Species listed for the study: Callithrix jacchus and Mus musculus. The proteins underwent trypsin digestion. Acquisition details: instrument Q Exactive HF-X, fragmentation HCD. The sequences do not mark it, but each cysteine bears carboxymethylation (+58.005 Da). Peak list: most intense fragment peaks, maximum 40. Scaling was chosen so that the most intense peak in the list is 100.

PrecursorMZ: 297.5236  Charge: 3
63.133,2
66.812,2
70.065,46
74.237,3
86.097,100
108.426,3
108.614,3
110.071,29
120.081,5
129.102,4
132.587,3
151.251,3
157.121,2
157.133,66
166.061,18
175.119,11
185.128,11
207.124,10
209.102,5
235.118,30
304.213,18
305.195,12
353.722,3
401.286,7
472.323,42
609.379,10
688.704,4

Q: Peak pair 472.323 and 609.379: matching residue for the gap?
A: The match is histidine (H): gap 137.056, residue mass 137.059.

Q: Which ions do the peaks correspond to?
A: y1 +R (175.119); y3 +IL (401.286); y4 +A (472.323); y5 +H (609.379); y5^2 (305.195); y6^2 +P (353.722); b2 +AL (185.128); a2 (157.133); int PH-CO (207.124); int HA (209.102); int PH (235.118); imm P (70.065); imm L/I (86.097); imm H (110.071)

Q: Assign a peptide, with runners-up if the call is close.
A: ALPHAILR
How sure: 99%
Alternatives: none

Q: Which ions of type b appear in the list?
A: b2.

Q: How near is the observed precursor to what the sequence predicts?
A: Compared with the calculated m/z (297.5239), the error amounts to -0.9 ppm.

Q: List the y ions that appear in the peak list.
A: y1, y3, y4, y5 and y6.

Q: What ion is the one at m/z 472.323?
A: The signal at m/z 472.323 corresponds to y4, namely the last 4 residues (AILR), charge 1+.